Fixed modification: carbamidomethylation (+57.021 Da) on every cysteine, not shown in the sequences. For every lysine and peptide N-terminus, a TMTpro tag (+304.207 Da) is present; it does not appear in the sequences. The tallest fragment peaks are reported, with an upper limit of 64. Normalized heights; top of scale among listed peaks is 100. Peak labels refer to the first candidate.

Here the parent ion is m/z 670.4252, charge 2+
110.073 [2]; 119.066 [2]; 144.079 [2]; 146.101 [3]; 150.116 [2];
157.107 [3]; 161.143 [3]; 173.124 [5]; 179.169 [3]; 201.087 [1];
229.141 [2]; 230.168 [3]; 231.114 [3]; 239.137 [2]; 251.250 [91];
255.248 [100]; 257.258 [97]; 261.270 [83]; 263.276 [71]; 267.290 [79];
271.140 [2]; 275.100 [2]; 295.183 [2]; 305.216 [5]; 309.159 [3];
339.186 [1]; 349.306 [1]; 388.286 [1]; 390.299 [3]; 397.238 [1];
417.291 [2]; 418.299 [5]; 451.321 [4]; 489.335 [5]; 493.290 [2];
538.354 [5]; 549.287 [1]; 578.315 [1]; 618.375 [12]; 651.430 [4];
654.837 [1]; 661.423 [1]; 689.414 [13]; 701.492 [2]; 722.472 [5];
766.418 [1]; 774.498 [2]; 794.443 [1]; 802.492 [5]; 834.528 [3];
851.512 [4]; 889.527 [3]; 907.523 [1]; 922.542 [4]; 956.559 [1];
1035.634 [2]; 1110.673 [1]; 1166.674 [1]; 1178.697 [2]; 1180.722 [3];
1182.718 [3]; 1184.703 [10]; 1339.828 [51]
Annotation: 451.321 y1; 538.354 y2; 651.430 y3; 722.472 y4; 851.512 y5; 922.542 y6; 418.299 b1; 489.335 b2; 618.375 b3; 689.414 b4; 802.492 b5; 889.527 b6; 390.299 a1; 774.498 a5; 661.423 precursor-H2O(2+); 305.216 tag ion
Best candidate: IAEALSK (confidence 90%)
PTMs: only the fixed ones | Calculated mass: 1338.8368 Da | Explained intensity: 11% | Order taken from the database: none

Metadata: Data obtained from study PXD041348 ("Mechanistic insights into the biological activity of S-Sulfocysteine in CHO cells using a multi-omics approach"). organism=Cricetulus griseus. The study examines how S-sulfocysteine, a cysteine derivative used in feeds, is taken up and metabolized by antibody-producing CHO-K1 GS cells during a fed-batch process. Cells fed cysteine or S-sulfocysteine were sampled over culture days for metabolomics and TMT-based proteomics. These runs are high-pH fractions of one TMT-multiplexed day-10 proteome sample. The sample: run type: fraction series; strain: CHO-K1 GS; material: cells; extract: tryptic peptides, high pH reversed-phase fraction; fraction: fraction 3. Protein digestion was performed with trypsin. Instrument used: timsTOF Pro.